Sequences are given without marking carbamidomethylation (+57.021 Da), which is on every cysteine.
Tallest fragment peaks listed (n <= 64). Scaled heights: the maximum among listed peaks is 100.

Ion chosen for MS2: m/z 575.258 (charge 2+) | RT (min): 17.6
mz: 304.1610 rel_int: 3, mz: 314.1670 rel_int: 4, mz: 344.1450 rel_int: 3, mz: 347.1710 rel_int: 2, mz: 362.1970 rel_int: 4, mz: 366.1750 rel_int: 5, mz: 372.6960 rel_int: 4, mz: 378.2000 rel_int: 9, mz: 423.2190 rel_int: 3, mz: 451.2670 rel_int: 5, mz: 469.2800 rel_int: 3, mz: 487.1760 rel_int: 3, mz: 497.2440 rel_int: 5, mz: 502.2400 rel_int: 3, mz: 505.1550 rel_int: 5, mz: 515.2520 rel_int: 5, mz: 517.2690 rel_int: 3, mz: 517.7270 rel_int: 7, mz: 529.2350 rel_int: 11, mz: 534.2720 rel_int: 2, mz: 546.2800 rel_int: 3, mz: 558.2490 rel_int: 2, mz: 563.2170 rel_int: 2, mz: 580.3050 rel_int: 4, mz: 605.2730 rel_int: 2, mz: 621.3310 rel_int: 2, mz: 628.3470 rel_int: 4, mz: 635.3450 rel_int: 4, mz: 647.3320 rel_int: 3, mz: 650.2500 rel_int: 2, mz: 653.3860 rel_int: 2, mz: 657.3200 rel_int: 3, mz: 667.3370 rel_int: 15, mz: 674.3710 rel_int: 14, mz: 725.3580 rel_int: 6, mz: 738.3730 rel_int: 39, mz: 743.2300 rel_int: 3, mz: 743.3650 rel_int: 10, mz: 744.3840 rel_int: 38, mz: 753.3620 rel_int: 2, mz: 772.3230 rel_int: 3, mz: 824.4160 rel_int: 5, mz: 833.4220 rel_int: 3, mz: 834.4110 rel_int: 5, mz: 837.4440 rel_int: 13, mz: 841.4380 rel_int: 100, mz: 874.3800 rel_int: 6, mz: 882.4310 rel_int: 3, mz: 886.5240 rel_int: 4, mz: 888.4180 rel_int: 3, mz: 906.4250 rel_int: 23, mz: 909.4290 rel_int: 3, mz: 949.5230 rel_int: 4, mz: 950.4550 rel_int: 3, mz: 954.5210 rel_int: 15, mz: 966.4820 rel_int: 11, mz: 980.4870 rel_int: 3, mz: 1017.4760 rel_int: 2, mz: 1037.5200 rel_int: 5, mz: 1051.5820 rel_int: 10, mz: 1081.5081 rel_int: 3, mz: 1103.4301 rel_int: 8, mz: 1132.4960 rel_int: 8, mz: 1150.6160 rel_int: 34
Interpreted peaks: 378.2000: y3 | 515.2520: y4 | 628.3470: y5 | 743.3650: y6 | 906.4250: y7 | 772.3230: b6 | 497.2440: y4-H2O | 725.3580: y6-H2O | 888.4180: y7-H2O | 1017.4760: y8-NH3 | 505.1550: b4-NH3
Top hit: DQYDLHPVY (prob. 0.85)
Modifications: none
Molecular formula: C53H72N12O17
Cleavages seen: 5 of 8
Measured neutral mass: 1148.501 Da
Peptide ends: one end was not made by the enzyme

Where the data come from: The protease here was trypsin. Recorded on timsTOF Pro.